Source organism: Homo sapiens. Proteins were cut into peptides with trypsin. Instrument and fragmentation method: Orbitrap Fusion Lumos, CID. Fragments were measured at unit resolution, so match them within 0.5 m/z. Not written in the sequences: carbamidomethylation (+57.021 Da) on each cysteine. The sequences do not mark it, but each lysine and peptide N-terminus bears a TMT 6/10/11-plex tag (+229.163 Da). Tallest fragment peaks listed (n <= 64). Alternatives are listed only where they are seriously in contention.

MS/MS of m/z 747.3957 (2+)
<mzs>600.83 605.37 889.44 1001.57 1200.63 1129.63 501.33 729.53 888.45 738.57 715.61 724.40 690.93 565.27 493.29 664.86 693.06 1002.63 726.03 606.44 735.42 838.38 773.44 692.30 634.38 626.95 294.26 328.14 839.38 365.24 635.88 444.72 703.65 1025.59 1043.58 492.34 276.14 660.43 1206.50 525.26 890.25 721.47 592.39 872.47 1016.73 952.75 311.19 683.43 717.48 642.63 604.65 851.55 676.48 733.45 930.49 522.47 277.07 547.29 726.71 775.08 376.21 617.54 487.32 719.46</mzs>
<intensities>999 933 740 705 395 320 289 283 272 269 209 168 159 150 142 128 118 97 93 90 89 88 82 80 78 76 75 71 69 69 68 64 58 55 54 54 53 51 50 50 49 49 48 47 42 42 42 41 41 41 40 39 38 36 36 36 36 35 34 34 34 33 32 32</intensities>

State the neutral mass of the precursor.
With 1.00728 as the proton mass, (m/z − 1.00728) × 2 = 1492.777 Da.

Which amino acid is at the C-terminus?
It is phenylalanine (F).

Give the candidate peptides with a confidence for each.
DFLPADIQAQF
P(correct): 99%

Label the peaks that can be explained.
276.14 (y2-H2O), 294.26 (y2), 365.24 (y3), 492.34 (b2), 493.29 (y4), 605.37 (b3), 721.47 (y6), 738.57 (precursor-H2O 2+), 773.44 (b5), 872.47 (y8-NH3), 888.45 (b6), 889.44 (y8), 890.25 (y8 isotope), 1001.57 (b7), 1129.63 (b8), 1200.63 (b9)

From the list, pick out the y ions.
y2, y3, y4, y6 and y8.

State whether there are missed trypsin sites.
It has none.

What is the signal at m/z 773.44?
Identity of m/z 773.44: b5 - the first 5 residues (DFLPA), charge 1+.

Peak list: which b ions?
b2, b3, b5, b6, b7, b8 and b9.